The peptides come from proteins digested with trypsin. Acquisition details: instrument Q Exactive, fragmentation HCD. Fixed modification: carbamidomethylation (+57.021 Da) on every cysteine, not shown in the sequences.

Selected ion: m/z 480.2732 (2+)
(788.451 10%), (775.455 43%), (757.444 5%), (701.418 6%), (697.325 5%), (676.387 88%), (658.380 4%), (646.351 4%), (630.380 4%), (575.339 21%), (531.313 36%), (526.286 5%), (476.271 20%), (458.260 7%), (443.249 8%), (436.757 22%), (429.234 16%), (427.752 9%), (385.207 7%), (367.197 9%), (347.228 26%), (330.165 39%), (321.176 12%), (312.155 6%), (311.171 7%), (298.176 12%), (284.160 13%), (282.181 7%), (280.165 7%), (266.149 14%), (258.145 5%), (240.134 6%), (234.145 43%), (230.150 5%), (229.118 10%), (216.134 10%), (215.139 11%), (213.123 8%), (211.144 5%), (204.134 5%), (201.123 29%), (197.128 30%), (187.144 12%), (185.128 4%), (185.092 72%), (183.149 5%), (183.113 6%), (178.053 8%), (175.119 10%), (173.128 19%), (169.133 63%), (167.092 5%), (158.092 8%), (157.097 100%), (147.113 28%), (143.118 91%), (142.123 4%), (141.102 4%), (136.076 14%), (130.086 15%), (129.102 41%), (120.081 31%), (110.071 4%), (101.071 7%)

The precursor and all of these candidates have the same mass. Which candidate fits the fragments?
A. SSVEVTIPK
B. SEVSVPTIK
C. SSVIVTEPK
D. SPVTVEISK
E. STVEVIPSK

D. Matches (b and y ions) = 2 for A, 2 for B, 2 for C, 11 for D and 3 for E.

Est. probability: 0.99
Annotated peaks: a2 = 157.097, y6 = 676.387, b2 = 185.092, int PV-CO = 169.133, y2 = 234.145, y7 = 775.455, y1-H2O = 129.102, int TVE = 330.165, int PV = 197.128, int VT = 201.123, y1 = 147.113, y3 = 347.228, y8 2+ = 436.757, y5 = 575.339, y4 = 476.271, int VT-CO = 173.128, int VTVE = 429.234, y1-NH3 = 130.086, b3-H2O = 266.149, b3 = 284.160, int PVT = 298.176, y2-H2O = 216.134, int VE = 229.118, y8-H2O 2+ = 427.752, b4-H2O = 367.197, int TVEI = 443.249, y4-H2O = 458.260, int PVT-H2O = 280.165, b4 = 385.207, int TVE-H2O = 312.155, int VT-H2O = 183.113, int PVTVE = 526.286, y7-H2O = 757.444, y6-H2O = 658.380